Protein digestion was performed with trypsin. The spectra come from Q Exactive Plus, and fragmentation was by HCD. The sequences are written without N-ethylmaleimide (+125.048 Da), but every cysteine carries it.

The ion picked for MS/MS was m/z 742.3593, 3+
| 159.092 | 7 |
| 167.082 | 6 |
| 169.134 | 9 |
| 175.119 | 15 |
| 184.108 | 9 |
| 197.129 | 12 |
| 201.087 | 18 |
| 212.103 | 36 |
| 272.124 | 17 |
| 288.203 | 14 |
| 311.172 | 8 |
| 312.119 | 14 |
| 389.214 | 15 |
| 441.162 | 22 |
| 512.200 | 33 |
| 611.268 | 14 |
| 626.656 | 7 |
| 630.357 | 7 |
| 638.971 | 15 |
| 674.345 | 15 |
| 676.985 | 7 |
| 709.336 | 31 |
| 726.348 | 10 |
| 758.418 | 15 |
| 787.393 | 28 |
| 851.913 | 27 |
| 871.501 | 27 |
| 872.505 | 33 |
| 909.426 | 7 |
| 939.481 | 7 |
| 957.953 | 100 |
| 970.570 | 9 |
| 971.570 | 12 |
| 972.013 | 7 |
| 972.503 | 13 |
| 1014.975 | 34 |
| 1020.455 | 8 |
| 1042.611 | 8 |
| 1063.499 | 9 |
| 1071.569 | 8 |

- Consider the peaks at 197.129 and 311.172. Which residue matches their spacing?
  Measured gap 114.043 versus residue mass 114.043: a match to asparagine (N).

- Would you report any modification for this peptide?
  No modifications to list.

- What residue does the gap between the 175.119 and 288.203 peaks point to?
  The spacing of 113.084 matches leucine or isoleucine (L/I), whose residue mass is 113.084.

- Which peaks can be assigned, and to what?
  957.953 = y15++ | 212.103 = int(PN) | 1014.975 = y16++ | 709.336 = y17+++ | 787.393 = y12++ | 851.913 = y13++ | 638.971 = y15+++ | 674.345 = y10++ | 175.119 = y1 | 288.203 = y2 | 197.129 = b2 | 1063.499 = y17++ | 169.134 = a2 | 184.108 = int(PN-CO) | 311.172 = b3 | 676.985 = y16+++ | 909.426 = y14++ | 159.092 = W immonium

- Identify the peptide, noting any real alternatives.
  VPNPDEPEVRDSWWTELR (confident, 99%)